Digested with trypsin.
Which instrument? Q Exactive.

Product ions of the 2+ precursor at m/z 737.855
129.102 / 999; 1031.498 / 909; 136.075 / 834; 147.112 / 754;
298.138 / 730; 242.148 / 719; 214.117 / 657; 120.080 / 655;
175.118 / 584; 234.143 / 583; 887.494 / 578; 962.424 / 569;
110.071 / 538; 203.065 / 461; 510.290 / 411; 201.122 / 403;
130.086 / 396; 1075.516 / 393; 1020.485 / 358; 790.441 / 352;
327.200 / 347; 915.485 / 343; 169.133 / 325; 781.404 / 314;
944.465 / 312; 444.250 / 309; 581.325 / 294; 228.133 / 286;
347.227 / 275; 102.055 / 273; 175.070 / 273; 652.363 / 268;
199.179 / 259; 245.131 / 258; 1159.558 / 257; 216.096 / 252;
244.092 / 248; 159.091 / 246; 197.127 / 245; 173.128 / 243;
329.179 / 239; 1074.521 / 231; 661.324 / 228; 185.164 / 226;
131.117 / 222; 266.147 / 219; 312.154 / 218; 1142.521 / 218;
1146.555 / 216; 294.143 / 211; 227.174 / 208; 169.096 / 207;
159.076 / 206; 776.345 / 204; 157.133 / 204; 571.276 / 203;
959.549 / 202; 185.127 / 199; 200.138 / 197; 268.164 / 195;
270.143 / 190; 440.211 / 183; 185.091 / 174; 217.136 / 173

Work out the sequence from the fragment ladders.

The precursor ion (m/z 737.855, charge 2+) has a neutral mass of 1473.695 Da.

Reading the y ions from the C-terminus, with water plus a proton (19.018) as the start:
y1 147.112: +128.094 = K
y2 234.143: +87.031 = S
y3 347.227: +113.084 = L/I
y4 510.290: +163.063 = Y
y5 581.325: +71.035 = A
y6 652.363: +71.038 = A
y7 781.404: +129.041 = E
y8 944.465: +163.061 = Y
y9 1031.498: +87.033 = S
y10 1159.558: +128.060 = Q
From the end of the y ladder to the whole peptide (MH+): 315.14 = an open gap

Putting the steps together: [315.14 Da]QSYEAAYLSK. This is not a full sequence. Leu and Ile weigh the same, so both are written L.

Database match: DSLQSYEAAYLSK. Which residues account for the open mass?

DSL weighs 315.143, for the gap of 315.14.
Its calculated mass is 1473.699 Da, and the precursor gives 1473.695.

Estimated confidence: 0.99
Peak labels: 102.055 imm(E); 129.102 y1-H2O; 130.086 y1-NH3; 136.075 imm(Y); 147.112 y1; 175.070 a2; 203.065 b2; 234.143 y2; 298.138 b3-H2O; 329.179 SLQ internal; 347.227 y3; 510.290 y4; 571.276 y10-H2O^2+; 581.325 y5; 652.363 y6; 781.404 y7; 944.465 y8; 1031.498 y9; 1142.521 y10-NH3; 1159.558 y10